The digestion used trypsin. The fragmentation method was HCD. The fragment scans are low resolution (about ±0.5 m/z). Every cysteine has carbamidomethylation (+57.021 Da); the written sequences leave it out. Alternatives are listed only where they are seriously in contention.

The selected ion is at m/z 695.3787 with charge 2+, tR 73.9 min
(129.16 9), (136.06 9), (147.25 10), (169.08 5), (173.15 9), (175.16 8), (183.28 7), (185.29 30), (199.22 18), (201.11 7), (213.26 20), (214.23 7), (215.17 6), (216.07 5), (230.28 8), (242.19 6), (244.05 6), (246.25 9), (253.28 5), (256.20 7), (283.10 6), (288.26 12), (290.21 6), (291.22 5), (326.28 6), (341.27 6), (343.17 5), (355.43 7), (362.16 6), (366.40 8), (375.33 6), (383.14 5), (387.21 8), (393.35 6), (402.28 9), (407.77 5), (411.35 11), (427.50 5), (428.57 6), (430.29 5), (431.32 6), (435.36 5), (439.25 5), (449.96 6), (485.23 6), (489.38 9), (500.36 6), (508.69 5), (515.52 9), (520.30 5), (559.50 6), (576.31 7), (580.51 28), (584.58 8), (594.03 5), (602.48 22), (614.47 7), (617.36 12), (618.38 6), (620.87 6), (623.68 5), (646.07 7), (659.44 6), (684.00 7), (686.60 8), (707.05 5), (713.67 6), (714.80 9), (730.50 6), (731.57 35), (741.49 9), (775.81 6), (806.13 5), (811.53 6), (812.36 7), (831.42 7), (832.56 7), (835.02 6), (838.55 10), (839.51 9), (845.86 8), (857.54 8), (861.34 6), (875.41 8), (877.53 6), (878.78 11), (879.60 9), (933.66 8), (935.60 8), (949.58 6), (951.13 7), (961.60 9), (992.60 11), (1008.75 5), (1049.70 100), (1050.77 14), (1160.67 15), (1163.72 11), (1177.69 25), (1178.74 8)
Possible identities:
  VLQGGGFESLNLR (prob. 99%)
Elemental formula: C61H100N18O19
Theoretical neutral mass: 1388.7412 Da
Precursor mass error: +1.2 ppm
Intensity explained: 40%
Order not shown by the fragments: V1-L2, G6-F7
Interpreted peaks: y1 (175.16); y2 (288.26); y3 (402.28); y4 (515.52); y5 (602.48); y6 (731.57); y8 (935.60); y9 (992.60); y10 (1049.70); y11 (1177.69); b2 (213.26); b3 (341.27); b7 (659.44); y11-NH3 (1160.67); y11-H2O 2+ (580.51); b9-H2O (857.54); a2 (185.29); y10 iso1 (1050.77); y11 iso1 (1178.74)